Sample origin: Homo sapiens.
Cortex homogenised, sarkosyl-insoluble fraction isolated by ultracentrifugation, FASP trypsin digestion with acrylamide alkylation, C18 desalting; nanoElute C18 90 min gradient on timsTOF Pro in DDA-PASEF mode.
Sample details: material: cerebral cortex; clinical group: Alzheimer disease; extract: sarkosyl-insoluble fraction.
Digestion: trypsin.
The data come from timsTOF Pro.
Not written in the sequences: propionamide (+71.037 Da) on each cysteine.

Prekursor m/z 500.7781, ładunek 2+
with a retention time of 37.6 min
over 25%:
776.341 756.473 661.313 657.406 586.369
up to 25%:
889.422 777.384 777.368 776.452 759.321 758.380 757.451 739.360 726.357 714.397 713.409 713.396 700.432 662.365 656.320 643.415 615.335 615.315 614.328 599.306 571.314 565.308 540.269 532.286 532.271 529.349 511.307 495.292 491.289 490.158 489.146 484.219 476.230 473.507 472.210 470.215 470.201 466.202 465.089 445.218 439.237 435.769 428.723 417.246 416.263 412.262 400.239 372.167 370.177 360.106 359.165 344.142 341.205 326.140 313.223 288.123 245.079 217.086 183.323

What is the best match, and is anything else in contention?
DEVAGIVAAR
Estimated probability: 0.99

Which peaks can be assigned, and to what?
416.263  y4
529.349  y5
586.369  y6
657.406  y7
756.473  y8
245.079  b2
344.142  b3
472.210  b5
326.140  b3-H2O

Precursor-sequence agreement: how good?
A theoretical m/z of 500.7747 puts the error at +6.7 ppm.

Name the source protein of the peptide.
Cytosolic acyl coenzyme A thioester hydrolase (ACOT7, O00154), residues 255 to 264.

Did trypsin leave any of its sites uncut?
Zero missed sites.

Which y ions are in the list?
y4, y5, y6, y7 and y8.